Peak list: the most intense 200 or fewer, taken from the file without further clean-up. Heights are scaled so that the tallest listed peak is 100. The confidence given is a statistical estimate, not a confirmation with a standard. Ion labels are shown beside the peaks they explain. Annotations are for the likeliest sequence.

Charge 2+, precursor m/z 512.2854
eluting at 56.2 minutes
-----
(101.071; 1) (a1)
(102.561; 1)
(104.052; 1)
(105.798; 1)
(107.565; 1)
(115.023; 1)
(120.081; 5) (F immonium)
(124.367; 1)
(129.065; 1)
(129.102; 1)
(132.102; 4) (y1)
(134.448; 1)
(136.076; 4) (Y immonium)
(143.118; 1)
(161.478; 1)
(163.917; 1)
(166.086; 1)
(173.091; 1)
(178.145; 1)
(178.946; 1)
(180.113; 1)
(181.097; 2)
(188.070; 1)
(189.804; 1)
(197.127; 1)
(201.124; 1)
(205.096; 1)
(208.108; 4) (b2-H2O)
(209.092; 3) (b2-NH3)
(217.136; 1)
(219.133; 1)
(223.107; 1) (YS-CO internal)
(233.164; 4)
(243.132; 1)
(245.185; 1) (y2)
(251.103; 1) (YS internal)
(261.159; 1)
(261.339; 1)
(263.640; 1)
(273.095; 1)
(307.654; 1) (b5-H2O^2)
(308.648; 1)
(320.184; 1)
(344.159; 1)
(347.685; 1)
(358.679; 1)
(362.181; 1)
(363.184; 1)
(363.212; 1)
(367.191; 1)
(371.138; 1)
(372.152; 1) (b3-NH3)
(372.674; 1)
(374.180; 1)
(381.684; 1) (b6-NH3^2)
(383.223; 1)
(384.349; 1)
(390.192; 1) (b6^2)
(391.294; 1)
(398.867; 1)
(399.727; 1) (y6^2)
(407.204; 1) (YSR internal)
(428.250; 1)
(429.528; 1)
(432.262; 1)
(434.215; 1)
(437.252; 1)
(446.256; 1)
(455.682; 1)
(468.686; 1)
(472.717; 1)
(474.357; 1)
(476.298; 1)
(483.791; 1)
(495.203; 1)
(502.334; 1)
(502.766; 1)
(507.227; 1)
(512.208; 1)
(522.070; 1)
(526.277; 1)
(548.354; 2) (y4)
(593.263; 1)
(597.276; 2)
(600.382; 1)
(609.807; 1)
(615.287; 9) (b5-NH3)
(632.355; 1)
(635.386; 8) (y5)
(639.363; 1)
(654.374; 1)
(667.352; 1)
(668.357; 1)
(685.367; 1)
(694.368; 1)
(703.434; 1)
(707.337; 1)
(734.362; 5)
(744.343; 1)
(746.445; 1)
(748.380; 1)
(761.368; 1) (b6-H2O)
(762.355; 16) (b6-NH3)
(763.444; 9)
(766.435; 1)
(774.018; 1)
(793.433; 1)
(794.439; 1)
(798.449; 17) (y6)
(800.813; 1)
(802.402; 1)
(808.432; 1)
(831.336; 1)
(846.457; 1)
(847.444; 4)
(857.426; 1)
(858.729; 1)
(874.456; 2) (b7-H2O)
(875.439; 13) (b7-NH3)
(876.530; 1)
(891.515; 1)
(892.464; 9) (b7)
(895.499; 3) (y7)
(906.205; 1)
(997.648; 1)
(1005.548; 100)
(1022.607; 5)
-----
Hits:
1) QPYSRFLL | almost certain, 99%
Formula: C49H74N12O12 | Calculated mass: 1022.5549 Da | Mass error: +1.3 ppm | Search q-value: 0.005 | Source protein: Unconventional myosin-Ig (MYO1G, B0I1T2) | Position in protein: 642-649 | Taxon: Homo sapiens | Observed mass: 1022.556 Da | Order not shown by the fragments: R5-F6
Likely co-fragmented peptide: FIYNRVVL, charge 2, m/z 512.30; its peaks: b2 261.16, y5 600.38, b5 694.37, y6 763.44, b6 793.43, y7 876.53

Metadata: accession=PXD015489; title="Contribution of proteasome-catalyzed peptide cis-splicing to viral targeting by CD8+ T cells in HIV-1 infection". Biological source: Homo sapiens. Sample conditions: strain: C8166; material: T cell line cells; treatment: HIV-1 IIIB infection; extract: HLA class I-bound peptides (W6/32 immunoprecipitation). Protease treatment was omitted before the peptides were measured. Mass spectrometer: Orbitrap Fusion Lumos.